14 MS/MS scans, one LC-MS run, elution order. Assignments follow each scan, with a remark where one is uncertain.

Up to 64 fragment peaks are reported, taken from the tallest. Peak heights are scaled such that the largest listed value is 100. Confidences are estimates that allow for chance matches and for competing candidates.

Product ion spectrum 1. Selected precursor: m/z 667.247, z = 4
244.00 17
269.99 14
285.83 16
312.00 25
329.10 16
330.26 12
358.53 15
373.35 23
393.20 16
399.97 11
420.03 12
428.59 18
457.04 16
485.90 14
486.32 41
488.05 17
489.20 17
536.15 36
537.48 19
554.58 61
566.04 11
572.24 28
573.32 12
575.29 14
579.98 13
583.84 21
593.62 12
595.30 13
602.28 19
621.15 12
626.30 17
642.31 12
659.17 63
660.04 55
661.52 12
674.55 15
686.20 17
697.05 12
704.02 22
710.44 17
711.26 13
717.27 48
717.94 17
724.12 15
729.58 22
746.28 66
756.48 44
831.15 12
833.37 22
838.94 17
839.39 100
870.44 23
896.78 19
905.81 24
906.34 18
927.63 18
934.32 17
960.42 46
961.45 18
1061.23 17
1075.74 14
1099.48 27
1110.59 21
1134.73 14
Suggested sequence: KEATGDDDQKDDDEDDQSSDGHED [0.99]
Molecular formula: C100H148N30O56
Explained intensity: 34%
Assigned peaks: 329.10 b3 | 457.04 y4 | 572.24 y5 | 573.32 y5 13C | 602.28 b6 | 659.17 y6 | 717.27 b7 or b13 2+ | 746.28 y7 | 756.48 b21 3+ | 839.39 b15 2+ | 896.78 b16 2+ | 960.42 b9 | 961.45 b9 13C

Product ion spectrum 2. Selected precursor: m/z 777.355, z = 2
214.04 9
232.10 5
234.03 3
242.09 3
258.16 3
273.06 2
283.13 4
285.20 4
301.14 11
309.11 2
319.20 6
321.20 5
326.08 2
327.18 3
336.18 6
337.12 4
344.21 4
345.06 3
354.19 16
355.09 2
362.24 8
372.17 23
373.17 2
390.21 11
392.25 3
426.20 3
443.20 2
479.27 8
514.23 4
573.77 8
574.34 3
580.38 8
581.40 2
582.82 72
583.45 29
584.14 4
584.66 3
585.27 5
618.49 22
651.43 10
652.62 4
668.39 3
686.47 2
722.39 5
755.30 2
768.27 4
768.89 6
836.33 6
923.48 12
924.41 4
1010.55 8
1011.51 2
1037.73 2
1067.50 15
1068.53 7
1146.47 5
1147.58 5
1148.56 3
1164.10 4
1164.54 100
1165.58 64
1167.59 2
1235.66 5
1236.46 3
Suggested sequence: SSGSAPGSSNAATSASSK [0.99]
Molecular formula: C59H100N20O29
Explained intensity: 74%
Assigned peaks: 214.04 b3-H2O | 232.10 b3 | 301.14 b4-H2O | 319.20 b4 | 321.20 y3 | 362.24 a5 | 372.17 b5-H2O | 390.21 b5 | 392.25 y4 | 479.27 y5 | 573.77 y13-H2O 2+ | 580.38 y6 | 581.40 y6 13C | 582.82 y13 2+ | 618.49 y14 2+ | 651.43 y7 | 652.62 y7 13C | 722.39 y8 | 923.48 y10 | 924.41 y10 13C | 1010.55 y11 | 1011.51 y11 13C | 1067.50 y12 | 1068.53 y12 13C | 1147.58 y13-NH3 | 1148.56 y13-NH3 13C | 1164.54 y13 | 1165.58 y13 13C | 1235.66 y14

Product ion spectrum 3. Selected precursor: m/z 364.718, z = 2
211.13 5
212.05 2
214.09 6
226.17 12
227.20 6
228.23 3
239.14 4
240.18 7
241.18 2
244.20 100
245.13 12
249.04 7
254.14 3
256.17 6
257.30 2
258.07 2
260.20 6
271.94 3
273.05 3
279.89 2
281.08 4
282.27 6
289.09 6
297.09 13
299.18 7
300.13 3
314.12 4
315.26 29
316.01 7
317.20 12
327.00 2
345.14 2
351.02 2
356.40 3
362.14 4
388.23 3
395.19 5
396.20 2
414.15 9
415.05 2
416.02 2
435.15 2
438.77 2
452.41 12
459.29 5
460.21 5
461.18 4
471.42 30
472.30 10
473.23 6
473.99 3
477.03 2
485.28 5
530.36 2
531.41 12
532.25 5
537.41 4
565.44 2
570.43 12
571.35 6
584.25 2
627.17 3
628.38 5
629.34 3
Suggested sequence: KDAPGLK [0.60]
Assigned peaks: 226.17 b2-H2O | 244.20 b2 | 260.20 y2 | 297.09 b3-H2O | 315.26 b3 | 317.20 y3 | 395.19 b4-NH3 | 414.15 y4 | 415.05 y4 13C | 485.28 y5

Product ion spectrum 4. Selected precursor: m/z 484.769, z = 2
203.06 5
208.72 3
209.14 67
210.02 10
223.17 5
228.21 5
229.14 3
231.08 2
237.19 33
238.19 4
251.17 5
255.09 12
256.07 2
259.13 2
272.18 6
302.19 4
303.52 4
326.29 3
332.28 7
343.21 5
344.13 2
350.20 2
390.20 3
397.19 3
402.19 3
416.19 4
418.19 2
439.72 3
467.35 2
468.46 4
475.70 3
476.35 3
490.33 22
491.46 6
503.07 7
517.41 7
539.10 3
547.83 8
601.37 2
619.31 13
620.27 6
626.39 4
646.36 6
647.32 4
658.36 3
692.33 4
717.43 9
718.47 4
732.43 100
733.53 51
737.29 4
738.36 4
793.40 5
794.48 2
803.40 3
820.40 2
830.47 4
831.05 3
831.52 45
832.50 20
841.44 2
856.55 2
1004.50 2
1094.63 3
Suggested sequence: HVLEFAPR [0.99]
Molecular formula: C45H69N13O11
Explained intensity: 70%
Assigned peaks: 209.14 a2 | 237.19 b2 | 255.09 y2-NH3 | 272.18 y2 | 326.29 y3-NH3 | 332.28 b3-H2O | 343.21 y3 | 350.20 b3 | 490.33 y4 | 491.46 y4 13C | 601.37 y5-H2O | 619.31 y5 | 620.27 y5 13C | 626.39 b5 | 732.43 y6 | 733.53 y6 13C | 794.48 b7 | 831.52 y7 | 832.50 y7 13C

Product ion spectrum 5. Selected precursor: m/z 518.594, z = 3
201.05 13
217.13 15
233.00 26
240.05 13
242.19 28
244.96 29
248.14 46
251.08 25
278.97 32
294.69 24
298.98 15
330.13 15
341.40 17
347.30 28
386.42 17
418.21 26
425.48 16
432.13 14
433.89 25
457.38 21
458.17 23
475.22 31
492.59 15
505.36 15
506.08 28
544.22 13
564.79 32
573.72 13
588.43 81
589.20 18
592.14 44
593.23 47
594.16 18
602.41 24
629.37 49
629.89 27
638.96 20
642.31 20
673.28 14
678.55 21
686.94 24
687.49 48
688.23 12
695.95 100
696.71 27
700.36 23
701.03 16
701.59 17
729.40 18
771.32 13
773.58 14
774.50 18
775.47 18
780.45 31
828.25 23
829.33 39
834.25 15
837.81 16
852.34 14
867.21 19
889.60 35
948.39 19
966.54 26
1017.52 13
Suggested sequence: YDEEKDSVLQVTK [0.99]
Molecular formula: C67H108N16O26
Explained intensity: 34%
Assigned peaks: 248.14 y2 | 251.08 a2 | 278.97 b2 | 347.30 y3 | 475.22 y4 | 588.43 y5 | 687.49 y6 | 695.95 y12 2+ | 774.50 y7 | 780.45 b6 | 867.21 b7 | 889.60 y8 | 966.54 b8 | 1017.52 y9

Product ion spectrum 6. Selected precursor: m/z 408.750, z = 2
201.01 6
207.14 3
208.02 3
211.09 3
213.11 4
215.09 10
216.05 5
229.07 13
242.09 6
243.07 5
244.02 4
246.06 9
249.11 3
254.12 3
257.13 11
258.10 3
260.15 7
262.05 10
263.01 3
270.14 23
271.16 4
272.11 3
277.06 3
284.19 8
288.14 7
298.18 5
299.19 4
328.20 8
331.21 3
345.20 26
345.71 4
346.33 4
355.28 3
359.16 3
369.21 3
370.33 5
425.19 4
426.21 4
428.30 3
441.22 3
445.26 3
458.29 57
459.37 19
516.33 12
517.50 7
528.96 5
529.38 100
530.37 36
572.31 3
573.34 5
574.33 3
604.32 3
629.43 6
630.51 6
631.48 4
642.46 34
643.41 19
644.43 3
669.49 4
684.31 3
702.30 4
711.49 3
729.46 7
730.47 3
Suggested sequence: SKEIAIR [0.35]; alternatively TVSAVALR [0.25]
Assigned peaks for the leading candidate: 270.14 y2-H2O | 288.14 y2 | 328.20 b3-NH3 | 345.20 b3 | 359.16 y3 | 441.22 b4-NH3 | 458.29 b4 | 459.37 b4 13C | 529.38 b5 | 530.37 b5 13C | 642.46 b6 | 643.41 b6 13C | 711.49 y6-H2O | 729.46 y6 | 730.47 y6 13C

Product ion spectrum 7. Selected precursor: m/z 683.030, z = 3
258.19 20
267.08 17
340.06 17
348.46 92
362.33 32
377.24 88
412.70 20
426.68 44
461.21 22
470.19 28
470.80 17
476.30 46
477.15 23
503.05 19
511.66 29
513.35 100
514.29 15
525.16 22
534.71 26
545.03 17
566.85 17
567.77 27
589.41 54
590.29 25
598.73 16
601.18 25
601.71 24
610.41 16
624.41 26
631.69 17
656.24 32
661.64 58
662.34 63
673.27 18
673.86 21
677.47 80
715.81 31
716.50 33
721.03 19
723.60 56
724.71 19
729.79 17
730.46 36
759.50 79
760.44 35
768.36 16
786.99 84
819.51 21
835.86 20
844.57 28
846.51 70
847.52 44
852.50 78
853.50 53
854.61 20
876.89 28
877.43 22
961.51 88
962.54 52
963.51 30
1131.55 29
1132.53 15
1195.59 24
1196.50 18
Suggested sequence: LRKDPLESM(ox)DSGILVTEK [0.99]
Molecular formula: C87H151N23O31S
Explained intensity: 49%
Assigned peaks: 258.19 y2-H2O | 362.33 b6 2+ | 377.24 y3 | 476.30 y4 | 513.35 b4 | 514.29 b4 13C | 589.41 y5 | 590.29 y5 13C | 598.73 y11 2+ | 610.41 b5 | 673.27 b12 2+ | 721.03 b13-H2O 2+ | 723.60 b6 | 724.71 b6 13C | 729.79 b13 2+ | 759.50 y7 | 760.44 y7 13C | 768.36 y14 2+ | 835.86 b15 2+ | 846.51 y8 | 847.52 y8 13C | 852.50 b7 | 853.50 b7 13C | 961.51 y9 | 962.54 y9 13C | 1195.59 y11 | 1196.50 y11 13C

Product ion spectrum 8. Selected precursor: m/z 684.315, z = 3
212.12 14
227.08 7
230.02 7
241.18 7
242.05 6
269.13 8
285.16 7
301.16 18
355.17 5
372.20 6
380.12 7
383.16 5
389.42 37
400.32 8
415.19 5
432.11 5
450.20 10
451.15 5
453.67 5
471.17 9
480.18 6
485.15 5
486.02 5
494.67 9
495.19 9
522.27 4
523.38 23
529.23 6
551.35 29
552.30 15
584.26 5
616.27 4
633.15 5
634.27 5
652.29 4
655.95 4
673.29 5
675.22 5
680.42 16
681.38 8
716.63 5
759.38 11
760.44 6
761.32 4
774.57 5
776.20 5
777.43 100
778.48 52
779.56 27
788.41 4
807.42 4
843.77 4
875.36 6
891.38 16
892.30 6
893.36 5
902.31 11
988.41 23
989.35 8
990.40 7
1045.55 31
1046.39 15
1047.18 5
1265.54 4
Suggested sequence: AVNDALDSGYGPNPETTSSR [0.99]
Molecular formula: C84H131N25O35
Explained intensity: 59%
Assigned peaks: 285.16 b3 | 383.16 b4-NH3 | 389.42 y7 2+ | 400.32 b4 | 450.20 y4 | 471.17 b5 | 494.67 b10-H2O 2+ or y9 2+ | 523.38 y10 2+ or b11-H2O 2+ | 551.35 y5 | 584.26 b6 | 680.42 y6 | 759.38 y7-H2O | 777.43 y7 | 778.48 y7 13C | 891.38 y8 | 892.30 y8 13C | 988.41 y9 | 989.35 y9 13C | 1045.55 y10 | 1046.39 y10 13C | 1265.54 y12

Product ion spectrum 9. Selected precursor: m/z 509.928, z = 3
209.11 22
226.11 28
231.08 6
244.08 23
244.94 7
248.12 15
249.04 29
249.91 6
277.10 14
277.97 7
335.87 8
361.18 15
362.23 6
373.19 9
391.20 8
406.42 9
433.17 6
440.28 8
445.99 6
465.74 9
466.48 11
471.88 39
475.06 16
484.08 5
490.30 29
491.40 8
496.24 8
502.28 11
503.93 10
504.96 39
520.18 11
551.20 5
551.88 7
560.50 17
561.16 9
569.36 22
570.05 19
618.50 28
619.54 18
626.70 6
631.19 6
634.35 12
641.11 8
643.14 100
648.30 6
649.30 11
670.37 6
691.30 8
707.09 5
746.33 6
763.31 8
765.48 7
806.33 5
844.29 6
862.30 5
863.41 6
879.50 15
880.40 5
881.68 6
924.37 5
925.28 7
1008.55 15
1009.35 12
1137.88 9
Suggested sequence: DKFEENFKELTK [0.99]
Molecular formula: C69H106N16O23
Explained intensity: 62%
Assigned peaks: 226.11 b2-H2O | 231.08 y2-NH3 | 244.08 b2 | 248.12 y2 | 361.18 y3 | 373.19 b3-H2O or b6-H2O 2+ | 391.20 b3 | 440.28 y7 2+ | 471.88 y11 3+ | 490.30 y4 | 491.40 y4 13C | 502.28 b4-H2O | 503.93 precursor-H2O 3+ | 504.96 y8 2+ | 520.18 b4 | 560.50 y9-H2O 2+ | 569.36 y9 2+ | 618.50 y5 | 631.19 b5-H2O | 643.14 y10 2+ | 649.30 b5 | 691.30 b11 2+ | 707.09 y11 2+ | 746.33 b6-NH3 | 763.31 b6 | 765.48 y6 | 879.50 y7 | 880.40 y7 13C | 1008.55 y8 | 1009.35 y8 13C

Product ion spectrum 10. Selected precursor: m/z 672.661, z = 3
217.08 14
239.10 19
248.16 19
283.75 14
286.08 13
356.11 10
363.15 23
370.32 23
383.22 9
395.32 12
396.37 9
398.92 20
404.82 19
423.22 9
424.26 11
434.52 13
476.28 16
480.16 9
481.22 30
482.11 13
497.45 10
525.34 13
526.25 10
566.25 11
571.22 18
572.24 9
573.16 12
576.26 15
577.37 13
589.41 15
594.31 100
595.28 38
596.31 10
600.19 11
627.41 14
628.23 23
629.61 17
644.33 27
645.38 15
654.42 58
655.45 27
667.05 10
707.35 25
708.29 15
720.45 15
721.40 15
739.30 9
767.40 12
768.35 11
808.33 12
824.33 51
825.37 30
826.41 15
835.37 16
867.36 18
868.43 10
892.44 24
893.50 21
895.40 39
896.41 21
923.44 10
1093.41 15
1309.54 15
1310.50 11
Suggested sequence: THGANIITDSNGDMLLDTK [0.99]
Molecular formula: C83H138N24O32S
Explained intensity: 38%
Assigned peaks: 239.10 b2 | 248.16 y2 | 363.15 y3 | 404.82 b8 2+ | 476.28 y4 | 481.22 b5 | 576.26 b6-H2O | 589.41 y5 | 594.31 b6 | 595.28 b6 13C | 707.35 b7 | 708.29 b7 13C | 720.45 y6 | 808.33 b8 | 835.37 y7 | 892.44 y8 | 923.44 b9 | 1093.41 y10 | 1309.54 y12 | 1310.50 y12 13C

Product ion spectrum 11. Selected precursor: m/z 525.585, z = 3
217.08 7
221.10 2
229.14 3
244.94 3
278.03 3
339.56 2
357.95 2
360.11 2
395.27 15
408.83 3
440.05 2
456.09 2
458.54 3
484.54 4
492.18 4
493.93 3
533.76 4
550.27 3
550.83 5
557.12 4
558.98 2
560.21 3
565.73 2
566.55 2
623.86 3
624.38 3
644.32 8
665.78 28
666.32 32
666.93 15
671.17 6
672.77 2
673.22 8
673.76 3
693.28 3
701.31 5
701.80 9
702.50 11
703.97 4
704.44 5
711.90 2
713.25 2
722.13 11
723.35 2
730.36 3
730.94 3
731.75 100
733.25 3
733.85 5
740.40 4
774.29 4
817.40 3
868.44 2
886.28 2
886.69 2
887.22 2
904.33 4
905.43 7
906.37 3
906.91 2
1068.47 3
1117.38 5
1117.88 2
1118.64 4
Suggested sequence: IMGRPDFSFEGYR [0.99]
Molecular formula: C71H103N19O20S
Explained intensity: 47%
Assigned peaks: 217.08 a2 | 244.94 b2 | 395.27 y3 | 665.78 y11 2+ | 671.17 y5 | 722.13 y12-H2O 2+ | 731.75 y12 2+ | 817.40 b7 | 904.33 b8 | 905.43 y7 | 906.37 y7 13C | 1117.38 y9

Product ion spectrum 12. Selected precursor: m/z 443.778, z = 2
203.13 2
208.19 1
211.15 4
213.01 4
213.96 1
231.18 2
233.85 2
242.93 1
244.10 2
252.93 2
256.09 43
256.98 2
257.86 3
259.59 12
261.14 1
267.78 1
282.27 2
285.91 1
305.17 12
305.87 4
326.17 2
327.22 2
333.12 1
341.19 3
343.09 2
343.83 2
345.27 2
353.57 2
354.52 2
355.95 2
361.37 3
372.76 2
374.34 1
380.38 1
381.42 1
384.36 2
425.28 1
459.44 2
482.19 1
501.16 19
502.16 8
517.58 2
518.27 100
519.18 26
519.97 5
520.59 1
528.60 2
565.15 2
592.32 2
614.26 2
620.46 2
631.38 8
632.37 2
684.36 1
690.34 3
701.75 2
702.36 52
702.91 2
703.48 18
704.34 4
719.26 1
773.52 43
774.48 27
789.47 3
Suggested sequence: IAAIPVFR [0.99]
Molecular formula: C43H71N11O9
Explained intensity: 69%
Assigned peaks: 256.09 b3 | 259.59 y4 2+ | 305.17 y2-NH3 | 341.19 a4 | 518.27 y4 | 519.18 y4 13C | 614.26 y5-NH3 | 631.38 y5 | 632.37 y5 13C | 702.36 y6 | 773.52 y7 | 774.48 y7 13C

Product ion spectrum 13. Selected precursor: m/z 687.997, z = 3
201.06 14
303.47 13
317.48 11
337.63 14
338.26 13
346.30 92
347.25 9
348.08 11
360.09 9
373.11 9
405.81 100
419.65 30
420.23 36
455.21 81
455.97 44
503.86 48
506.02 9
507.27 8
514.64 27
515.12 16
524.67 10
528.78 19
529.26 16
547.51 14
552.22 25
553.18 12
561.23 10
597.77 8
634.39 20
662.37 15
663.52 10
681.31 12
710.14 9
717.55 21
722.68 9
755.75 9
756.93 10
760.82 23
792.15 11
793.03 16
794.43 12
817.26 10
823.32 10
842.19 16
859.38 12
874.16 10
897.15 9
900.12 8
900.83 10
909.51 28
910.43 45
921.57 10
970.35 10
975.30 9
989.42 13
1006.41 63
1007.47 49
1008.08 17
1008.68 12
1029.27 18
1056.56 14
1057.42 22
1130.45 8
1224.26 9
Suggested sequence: GRPEGHGFAFPDLEFGSGGK [0.90]
Molecular formula: C93H132N26O28
Explained intensity: 37%
Assigned peaks: 346.30 b7 2+ | 455.21 b9 2+ or y9 2+ | 503.86 y10 2+ | 528.78 b10 2+ | 552.22 y6 | 553.18 y6 13C | 634.39 b6 | 681.31 y7 | 794.43 y8 | 909.51 y9 or b9 | 1006.41 y10 | 1007.47 y10 13C | 1056.56 b10

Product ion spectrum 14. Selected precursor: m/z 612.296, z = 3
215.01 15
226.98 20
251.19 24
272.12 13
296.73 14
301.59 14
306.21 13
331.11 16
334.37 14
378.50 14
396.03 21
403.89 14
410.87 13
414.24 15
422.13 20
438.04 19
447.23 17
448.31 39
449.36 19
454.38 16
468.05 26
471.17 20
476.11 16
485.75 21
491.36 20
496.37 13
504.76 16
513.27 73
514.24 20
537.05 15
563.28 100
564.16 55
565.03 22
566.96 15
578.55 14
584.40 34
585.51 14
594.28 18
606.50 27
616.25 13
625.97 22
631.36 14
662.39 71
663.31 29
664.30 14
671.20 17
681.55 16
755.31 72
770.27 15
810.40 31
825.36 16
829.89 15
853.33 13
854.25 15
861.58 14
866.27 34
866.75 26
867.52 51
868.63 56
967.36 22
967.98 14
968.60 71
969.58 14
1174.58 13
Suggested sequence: LHFADNGLTGFVDGTDR [0.99]
Molecular formula: C80H119N23O27
Explained intensity: 37%
Assigned peaks: 251.19 b2 | 272.12 y2-H2O | 378.50 b7 2+ | 448.31 y4 | 563.28 y5 | 578.55 b11-H2O 2+ | 584.40 b5 | 585.51 b5 13C | 606.50 precursor-H2O 3+ | 662.39 y6 | 663.31 y6 13C | 755.31 b7 | 861.58 y16 2+ | 866.27 y8 | 868.63 b8 | 967.36 y9

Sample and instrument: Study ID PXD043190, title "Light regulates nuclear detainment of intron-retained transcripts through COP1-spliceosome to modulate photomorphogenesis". The sample was obtained from Arabidopsis thaliana. Conditions of this sample: genotype: DCS6 overexpression (YFP tag); treatment: immunoprecipitation bait DCS6 (YFP tag). Protease for the digest: trypsin. Measured on Orbitrap Fusion (HCD). The fragment scans are low resolution (about ±0.5 m/z).